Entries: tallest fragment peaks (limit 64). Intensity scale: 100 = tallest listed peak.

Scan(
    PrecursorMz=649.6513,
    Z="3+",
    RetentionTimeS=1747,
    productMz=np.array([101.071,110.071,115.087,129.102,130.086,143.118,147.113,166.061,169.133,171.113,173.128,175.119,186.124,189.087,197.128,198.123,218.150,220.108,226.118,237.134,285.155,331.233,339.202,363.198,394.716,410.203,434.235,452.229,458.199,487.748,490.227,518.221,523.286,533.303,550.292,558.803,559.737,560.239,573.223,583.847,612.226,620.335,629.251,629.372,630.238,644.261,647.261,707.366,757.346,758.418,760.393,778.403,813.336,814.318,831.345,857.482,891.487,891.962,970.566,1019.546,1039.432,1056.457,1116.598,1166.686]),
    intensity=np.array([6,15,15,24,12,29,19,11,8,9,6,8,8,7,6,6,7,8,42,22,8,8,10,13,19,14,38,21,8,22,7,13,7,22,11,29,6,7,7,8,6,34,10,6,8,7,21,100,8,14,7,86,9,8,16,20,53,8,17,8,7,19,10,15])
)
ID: TSNSQEPSPQLASSVASTR, probability 99%
Modified residues: none
Precursor error: -1.0 ppm
Intensity explained: 64%
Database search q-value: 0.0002
From protein: Isoform 6 of PDZ and LIM domain protein 5 (PDLIM5, Q96HC4-6)
Residues: 335-353
Taxon: Homo sapiens
Observed mass: 1945.932 Da
Annotated peaks: 707.366 [y(7)], 778.403 [y(8)], 891.487 [y(9)], 226.118 [internal PQ], 434.235 [y(4)], 620.335 [y(6)], 558.803 [y(11)²⁺], 143.118 [internal VA-CO], 533.303 [y(5)], 647.261 [b(6)], 1056.457 [b(10)], 831.345 [b(8)], 410.203 [internal PSPQ], 363.198 [y(3)], 518.221 [b(5)], 550.292 [y(11)-NH3²⁺], 629.251 [b(6)-H2O], 1116.598 [y(11)], 339.202 [internal PQL], 813.336 [b(8)-H2O], 171.113 [internal VA], 175.119 [y(1)], 814.318 [b(8)-NH3], 1019.546 [y(10)], 630.238 [b(6)-NH3], 1039.432 [b(10)-NH3], 189.087 [b(2)], 490.227 [a(5)], 760.393 [y(8)-H2O], 523.286 [internal PSPQL], 101.071 [Q immonium], 198.123 [internal PQ-CO]

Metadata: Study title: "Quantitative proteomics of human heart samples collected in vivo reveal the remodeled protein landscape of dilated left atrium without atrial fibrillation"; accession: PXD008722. Organism(s): Homo sapiens. Recorded for this sample: material: right atrium biopsy; clinical group: mitral valve regurgitation; fraction: 11. The protein sample was treated with trypsin for digestion. Tandem mass spectra were obtained on Q Exactive by means of HCD fragmentation.